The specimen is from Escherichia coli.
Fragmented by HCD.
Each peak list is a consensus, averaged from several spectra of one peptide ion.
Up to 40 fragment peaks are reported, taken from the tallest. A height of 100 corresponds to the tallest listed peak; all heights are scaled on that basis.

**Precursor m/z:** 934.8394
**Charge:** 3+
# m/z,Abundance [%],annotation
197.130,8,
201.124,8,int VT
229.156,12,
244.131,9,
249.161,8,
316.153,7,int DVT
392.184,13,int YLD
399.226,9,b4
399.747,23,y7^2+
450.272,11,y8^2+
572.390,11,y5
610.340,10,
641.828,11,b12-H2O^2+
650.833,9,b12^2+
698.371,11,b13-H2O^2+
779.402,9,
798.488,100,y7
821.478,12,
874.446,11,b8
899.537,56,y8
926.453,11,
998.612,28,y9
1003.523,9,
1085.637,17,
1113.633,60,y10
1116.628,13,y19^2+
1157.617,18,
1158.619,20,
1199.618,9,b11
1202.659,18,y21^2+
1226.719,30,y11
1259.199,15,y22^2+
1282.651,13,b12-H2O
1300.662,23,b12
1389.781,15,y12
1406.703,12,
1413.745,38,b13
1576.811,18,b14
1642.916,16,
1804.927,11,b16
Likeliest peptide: DAVLGDFRPDLTLYLDVTPEVGLKR
Est. probability: 99%
PTMs: none
Elemental formula: C127H204N32O39
Theoretical neutral mass: 2801.4963 Da
Protein's organism: Escherichia coli
Residues the ladder does not order: D1-V3, G5-D6, F7-R8, P9-L11, P19-E20, V21-R25